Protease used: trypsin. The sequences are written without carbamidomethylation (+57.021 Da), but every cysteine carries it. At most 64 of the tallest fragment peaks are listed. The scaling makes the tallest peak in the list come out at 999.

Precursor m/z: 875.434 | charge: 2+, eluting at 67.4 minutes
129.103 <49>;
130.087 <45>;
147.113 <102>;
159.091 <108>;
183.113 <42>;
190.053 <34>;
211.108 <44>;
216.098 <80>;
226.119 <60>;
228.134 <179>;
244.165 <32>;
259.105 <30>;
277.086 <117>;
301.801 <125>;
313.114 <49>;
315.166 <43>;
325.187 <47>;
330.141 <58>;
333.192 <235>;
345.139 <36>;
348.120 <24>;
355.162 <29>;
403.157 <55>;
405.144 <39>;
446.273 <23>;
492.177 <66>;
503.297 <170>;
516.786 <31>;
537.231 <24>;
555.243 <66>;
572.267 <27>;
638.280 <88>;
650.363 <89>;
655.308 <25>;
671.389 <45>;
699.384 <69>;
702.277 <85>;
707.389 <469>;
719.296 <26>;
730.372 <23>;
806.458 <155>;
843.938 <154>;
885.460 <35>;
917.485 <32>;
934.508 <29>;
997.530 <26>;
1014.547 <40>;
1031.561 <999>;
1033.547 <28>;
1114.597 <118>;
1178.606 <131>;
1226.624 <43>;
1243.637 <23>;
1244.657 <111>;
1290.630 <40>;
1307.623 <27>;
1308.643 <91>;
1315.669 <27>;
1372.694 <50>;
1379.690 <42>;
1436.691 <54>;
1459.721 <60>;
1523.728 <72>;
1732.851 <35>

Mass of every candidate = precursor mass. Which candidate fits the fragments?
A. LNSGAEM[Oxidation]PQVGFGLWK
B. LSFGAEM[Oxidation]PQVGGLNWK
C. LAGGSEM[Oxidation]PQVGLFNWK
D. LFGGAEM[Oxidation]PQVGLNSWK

Option A: LNSGAEM[Oxidation]PQVGFGLWK. How many b and y ions match? 15 for A, 2 for B, 3 for C and 2 for D.

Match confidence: very high
Labelled peaks:
y1-H2O	129.103
y1-NH3	130.087
y1	147.113
imm. W	159.091
b2-NH3	211.108
internal SGA	216.098
internal PQ	226.119
b2	228.134
internal NSG	259.105
internal EM[Oxidation]	277.086
b3	315.166
internal PQV	325.187
internal NSGA	330.141
y2	333.192
internal SGAE	345.139
internal AEM[Oxidation]	348.120
b4-NH3	355.162
internal GAEM[Oxidation]	405.144
y3	446.273
y4	503.297
b6-NH3	555.243
b6	572.267
y5	650.363
b7-CH4SO	655.308
b7-NH3	702.277
y6	707.389
b7	719.296
y7	806.458
y8-NH3	917.485
y8	934.508
y9-NH3	1014.547
y9	1031.561
y10-CH4SO	1114.597
y10	1178.606
y11-CH4SO	1243.637
y11-NH3	1290.630
y11	1307.623